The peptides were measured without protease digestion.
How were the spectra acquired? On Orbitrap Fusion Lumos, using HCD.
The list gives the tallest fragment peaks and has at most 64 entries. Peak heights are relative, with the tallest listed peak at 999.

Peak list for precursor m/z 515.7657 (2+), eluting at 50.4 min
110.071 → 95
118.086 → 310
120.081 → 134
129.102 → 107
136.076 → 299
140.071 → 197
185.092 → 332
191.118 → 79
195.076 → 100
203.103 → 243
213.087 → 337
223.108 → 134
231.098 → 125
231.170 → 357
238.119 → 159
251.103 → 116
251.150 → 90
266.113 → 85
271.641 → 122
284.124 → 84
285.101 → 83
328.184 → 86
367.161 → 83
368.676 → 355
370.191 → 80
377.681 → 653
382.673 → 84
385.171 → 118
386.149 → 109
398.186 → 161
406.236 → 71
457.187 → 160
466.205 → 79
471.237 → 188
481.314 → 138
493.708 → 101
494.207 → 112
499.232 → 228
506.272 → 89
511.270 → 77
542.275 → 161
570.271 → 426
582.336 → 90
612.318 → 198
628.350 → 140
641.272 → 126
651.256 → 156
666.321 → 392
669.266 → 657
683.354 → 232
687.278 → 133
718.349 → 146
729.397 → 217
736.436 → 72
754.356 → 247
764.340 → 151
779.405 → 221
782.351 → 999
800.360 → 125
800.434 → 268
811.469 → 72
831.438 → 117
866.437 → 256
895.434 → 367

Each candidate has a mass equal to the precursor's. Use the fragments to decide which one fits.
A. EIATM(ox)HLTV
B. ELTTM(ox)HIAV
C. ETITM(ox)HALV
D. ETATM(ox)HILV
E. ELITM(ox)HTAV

Option D, ETATM(ox)HILV.

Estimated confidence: 0.99
Matched peaks:
118.086  y1 +V
231.170  y2 +L
481.314  y4 +HI
628.350  y5 +M(ox)
729.397  y6 +T
800.434  y7 +A
231.098  b2 +ET
687.278  b6
800.360  b7 +I
736.436  y7-CH4SO
213.087  b2-H2O
284.124  b3-H2O
385.171  b4-H2O
669.266  b6-H2O
782.351  b7-H2O
895.434  b8-H2O
203.103  a2
386.149  internal-TM(ox)H
398.186  internal-M(ox)HI
457.187  internal-ATM(ox)H
499.232  internal-TM(ox)HI
511.270  internal-M(ox)HIL
110.071  Imm-H